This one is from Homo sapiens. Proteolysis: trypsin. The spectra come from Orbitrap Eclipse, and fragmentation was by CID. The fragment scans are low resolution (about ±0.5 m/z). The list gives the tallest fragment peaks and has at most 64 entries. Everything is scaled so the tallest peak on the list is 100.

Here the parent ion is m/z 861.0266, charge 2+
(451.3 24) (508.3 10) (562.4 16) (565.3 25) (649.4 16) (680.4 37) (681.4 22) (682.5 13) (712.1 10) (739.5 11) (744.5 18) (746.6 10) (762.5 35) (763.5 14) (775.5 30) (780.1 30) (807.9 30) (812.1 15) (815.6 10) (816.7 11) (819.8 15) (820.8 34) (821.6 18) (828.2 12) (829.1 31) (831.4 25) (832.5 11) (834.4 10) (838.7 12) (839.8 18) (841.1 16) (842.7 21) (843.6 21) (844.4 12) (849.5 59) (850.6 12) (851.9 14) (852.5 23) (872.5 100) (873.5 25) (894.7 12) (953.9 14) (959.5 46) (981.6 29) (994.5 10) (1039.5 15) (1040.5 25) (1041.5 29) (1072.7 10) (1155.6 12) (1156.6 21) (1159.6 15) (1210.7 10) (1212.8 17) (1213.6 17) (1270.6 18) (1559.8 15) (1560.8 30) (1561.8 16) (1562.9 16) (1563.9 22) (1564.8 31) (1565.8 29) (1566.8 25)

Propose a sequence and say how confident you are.
[TMTpro]-GSLSLSPPLNK[TMTpro]
How sure: 0.99

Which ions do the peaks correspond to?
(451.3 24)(y1+) (508.3 10)(n/a) (562.4 16)(b3+) (565.3 25)(y2+) (649.4 16)(b4+) (680.4 37)(y10++) (681.4 22)(n/a) (682.5 13)(n/a) (712.1 10)(n/a) (739.5 11)(n/a) (744.5 18)(b5-H2O+) (746.6 10)(n/a) (762.5 35)(b5+) (763.5 14)(b5+ 13C) (775.5 30)(y4+) (780.1 30)(n/a) (807.9 30)(n/a) (812.1 15)(n/a) (815.6 10)(n/a) (816.7 11)(n/a) (819.8 15)(n/a) (820.8 34)(n/a) (821.6 18)(n/a) (828.2 12)(n/a) (829.1 31)(n/a) (831.4 25)(b6-H2O+) (832.5 11)(b6-H2O+ 13C) (834.4 10)(n/a) (838.7 12)(n/a) (839.8 18)(n/a) (841.1 16)(n/a) (842.7 21)(n/a) (843.6 21)(n/a) (844.4 12)(n/a) (849.5 59)(b6+) (850.6 12)(b6+ 13C) (851.9 14)(parent-H2O++) (852.5 23)(n/a) (872.5 100)(y5+) (873.5 25)(y5+ 13C) (894.7 12)(n/a) (953.9 14)(n/a) (959.5 46)(y6+) (981.6 29)(n/a) (994.5 10)(n/a) (1039.5 15)(n/a) (1040.5 25)(n/a) (1041.5 29)(n/a) (1072.7 10)(y7+) (1155.6 12)(n/a) (1156.6 21)(b9+) (1159.6 15)(y8+) (1210.7 10)(n/a) (1212.8 17)(n/a) (1213.6 17)(n/a) (1270.6 18)(b10+) (1559.8 15)(n/a) (1560.8 30)(n/a) (1561.8 16)(n/a) (1562.9 16)(n/a) (1563.9 22)(n/a) (1564.8 31)(n/a) (1565.8 29)(n/a) (1566.8 25)(n/a)

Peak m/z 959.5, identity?
m/z 959.5: y6+, the last 6 residues (SPPLNK), charge 1+.

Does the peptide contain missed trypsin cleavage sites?
The peptide contains none.

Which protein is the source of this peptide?
Intraflagellar transport protein 22 homolog (IFT22, Q9H7X7), residues 132 to 142.

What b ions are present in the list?
b3, b4, b5, b6, b9 and b10.